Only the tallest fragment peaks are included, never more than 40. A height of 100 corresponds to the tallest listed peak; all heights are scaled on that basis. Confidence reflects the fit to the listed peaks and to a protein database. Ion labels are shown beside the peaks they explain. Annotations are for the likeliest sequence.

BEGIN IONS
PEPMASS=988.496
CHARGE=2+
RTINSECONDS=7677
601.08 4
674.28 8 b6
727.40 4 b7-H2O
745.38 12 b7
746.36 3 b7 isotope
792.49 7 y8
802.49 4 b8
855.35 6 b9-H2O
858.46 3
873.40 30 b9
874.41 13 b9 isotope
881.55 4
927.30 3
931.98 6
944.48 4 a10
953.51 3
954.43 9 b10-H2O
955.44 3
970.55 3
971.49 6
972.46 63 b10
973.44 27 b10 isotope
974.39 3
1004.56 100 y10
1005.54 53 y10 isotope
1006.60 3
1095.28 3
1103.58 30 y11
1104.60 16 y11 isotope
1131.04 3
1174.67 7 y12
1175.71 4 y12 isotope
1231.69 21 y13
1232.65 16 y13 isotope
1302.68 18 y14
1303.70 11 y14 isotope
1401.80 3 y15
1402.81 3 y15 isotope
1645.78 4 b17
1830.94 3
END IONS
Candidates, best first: {"DC[Carbamidomethyl]IDAVAGAVPDGSGFIAIK": "90%"}
Modifications: carbamidomethylation on C2; Elemental formula: C86H138N22O29S; Theoretical neutral mass: 1974.9721 Da; Bond coverage: 8 of 19; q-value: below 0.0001; Source protein: Proline dehydrogenase (A0A8W8JQ29); Organism: Magallana gigas

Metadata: Biological source: Magallana gigas. Sample conditions: material: gill mitochondria; extract: phosphoprotein-enriched mitochondrial proteins. Enzyme used for proteolysis: trypsin. Fragmentation was carried out by CID. The fragment scans are low resolution (about ±0.5 m/z).